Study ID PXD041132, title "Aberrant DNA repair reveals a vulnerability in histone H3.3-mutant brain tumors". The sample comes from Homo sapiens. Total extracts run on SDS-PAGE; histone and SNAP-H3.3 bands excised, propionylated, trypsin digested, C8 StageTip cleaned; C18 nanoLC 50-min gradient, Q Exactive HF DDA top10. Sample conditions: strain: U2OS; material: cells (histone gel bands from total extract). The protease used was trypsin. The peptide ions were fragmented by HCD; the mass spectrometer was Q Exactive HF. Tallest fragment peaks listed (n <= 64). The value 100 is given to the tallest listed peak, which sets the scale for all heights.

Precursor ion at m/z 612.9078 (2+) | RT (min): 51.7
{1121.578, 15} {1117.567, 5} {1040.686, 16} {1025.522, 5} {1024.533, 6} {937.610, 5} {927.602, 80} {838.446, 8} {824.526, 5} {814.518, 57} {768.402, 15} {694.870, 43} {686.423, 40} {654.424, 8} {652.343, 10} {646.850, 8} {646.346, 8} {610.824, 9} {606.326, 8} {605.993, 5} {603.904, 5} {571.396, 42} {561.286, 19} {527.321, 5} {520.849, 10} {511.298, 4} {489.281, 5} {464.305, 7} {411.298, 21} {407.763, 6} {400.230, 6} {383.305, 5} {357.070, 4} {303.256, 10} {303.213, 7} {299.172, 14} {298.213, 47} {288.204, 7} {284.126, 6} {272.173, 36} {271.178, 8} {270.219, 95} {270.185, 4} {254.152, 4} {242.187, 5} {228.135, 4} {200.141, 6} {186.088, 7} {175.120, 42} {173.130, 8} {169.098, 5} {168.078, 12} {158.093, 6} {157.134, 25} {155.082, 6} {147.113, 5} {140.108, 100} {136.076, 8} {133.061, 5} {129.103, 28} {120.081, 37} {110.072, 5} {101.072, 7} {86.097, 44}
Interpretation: K(prop)LIKDGLIIR
Probability: 90%
Modifications: propionylation on K1; Chemical formula: C57H105N15O14; Monoisotopic mass: 1223.7965 Da; Precursor mass error: +3.7 ppm; Observed mass: 1223.801 Da; Residues whose order the peaks leave open: G6-L7
Explained peaks: 175.12 = y1, 288.20 = y2, 571.40 = y5, 686.42 = y6, 814.52 = y7, 407.76 = y7 2+, 927.60 = y8, 464.31 = y8 2+, 1040.69 = y9, 520.85 = y9 2+, 298.21 = b2, 411.30 = b3, 654.42 = b5, 824.53 = b7, 937.61 = b8, 158.09 = y1-NH3, 271.18 = y2-NH3, 157.13 = a1, 270.22 = a2, 383.31 = a3, 603.90 = parent-H2O 2+, 242.19 = int(IK), 86.10 = imm. L/I